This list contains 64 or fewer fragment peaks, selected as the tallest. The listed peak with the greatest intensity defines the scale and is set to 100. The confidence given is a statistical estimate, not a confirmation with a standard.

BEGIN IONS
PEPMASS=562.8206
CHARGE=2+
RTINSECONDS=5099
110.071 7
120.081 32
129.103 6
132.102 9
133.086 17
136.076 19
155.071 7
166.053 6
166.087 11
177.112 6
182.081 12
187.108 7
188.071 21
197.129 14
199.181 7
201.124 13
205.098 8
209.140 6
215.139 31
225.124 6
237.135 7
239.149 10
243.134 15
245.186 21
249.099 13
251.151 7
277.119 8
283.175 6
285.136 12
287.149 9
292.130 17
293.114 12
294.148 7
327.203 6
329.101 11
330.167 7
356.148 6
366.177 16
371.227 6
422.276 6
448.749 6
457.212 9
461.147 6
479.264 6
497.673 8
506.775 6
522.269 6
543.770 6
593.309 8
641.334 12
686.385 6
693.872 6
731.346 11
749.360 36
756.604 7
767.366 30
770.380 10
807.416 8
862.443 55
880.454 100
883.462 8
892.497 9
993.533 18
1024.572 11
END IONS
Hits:
* IHDINSSLIL: confident, 99%
PTMs: none | Theoretical neutral mass: 1123.6237 Da | Precursor mass error: +2.6 ppm | Share of listed intensity explained: 37% | Bond coverage: 7 of 9 | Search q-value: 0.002 | Residues the ladder does not order: I1-H2
Peak annotations: 880.45 b8 | 862.44 b8-H2O | 749.36 b7-H2O | 767.37 b7 | 245.19 y2 | 993.53 b9 | 366.18 b3 | 132.10 y1 | 593.31 b5 | 110.07 Imm-H | 251.15 b2 | 479.26 b4

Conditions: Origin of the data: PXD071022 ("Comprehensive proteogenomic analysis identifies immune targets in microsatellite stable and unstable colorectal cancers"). Sample: Homo sapiens. Conditions of this sample: material: primary tumor tissue (colon); clinical group: colorectal adenocarcinoma; extract: HLA class I peptides (W6/32 immunoprecipitation). No protease was added before measurement. MS used: Orbitrap Ascend.